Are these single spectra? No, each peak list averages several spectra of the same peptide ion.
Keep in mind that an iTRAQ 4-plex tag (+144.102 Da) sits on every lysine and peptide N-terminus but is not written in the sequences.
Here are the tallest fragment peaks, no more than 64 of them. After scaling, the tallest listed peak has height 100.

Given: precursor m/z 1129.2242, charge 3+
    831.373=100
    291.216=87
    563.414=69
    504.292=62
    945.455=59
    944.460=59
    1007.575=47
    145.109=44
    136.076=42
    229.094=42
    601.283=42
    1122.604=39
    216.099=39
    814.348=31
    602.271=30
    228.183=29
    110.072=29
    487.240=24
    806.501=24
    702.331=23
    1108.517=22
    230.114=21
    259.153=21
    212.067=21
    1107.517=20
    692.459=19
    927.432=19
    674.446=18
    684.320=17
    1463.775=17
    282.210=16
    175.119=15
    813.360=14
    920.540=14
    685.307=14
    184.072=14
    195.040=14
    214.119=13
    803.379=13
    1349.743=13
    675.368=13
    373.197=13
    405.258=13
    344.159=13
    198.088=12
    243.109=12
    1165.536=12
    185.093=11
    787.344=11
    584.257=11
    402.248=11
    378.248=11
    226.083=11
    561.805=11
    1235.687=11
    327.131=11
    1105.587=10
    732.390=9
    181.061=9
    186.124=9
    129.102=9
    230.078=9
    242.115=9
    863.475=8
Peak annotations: y1 +K = 291.22 | y2 +K = 563.41 | y2++ = 282.21 | y3 +E = 692.46 | y4 +N = 806.50 | y5 +N = 920.54 | y6 +S = 1007.58 | y6++ = 504.29 | y7 +D = 1122.60 | y7++ = 561.81 | y8 +I = 1235.69 | y9 +N = 1349.74 | y9++ = 675.37 | y10 +N = 1463.78 | y10++ = 732.39 | b1 +N = 259.15 | b2 +N = 373.20 | b3 +N = 487.24 | b4 +N = 601.28 | b5 +T = 702.33 | b6 +E = 831.37 | b7 +I = 944.46 | b8 +Y = 1107.52 | y3-H2O = 674.45 | b4-NH3 = 584.26 | b5-H2O = 684.32 | b5-NH3 = 685.31 | b6-H2O = 813.36 | b6-NH3 = 814.35 | b7-NH3 = 927.43 | a6 = 803.38 | int. NV-CO = 186.12 | int. NT-H2O = 198.09 | int. NV = 214.12 | int. NT = 216.10 | int. NN = 229.09 | int. TQ = 230.11 | int. QN = 243.11 | int. TQN = 344.16 | int. EK = 402.25 | immonium Y = 136.08 | cleaved tag = 145.11 | b7 13C = 945.46 | b8 13C = 1108.52
Leading candidate: NNNNTEIYGTTQNTNVNNIDSNNEKK 0.99
Mods: only the fixed ones | Monoisotopic mass: 3384.6507 Da | Matched intensity: 81% | Backbone bonds with an ion: 18 of 25 | Stretches of unproven order: G9-V16

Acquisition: The sample derives from Plasmodium falciparum. The peptide ions were fragmented by HCD.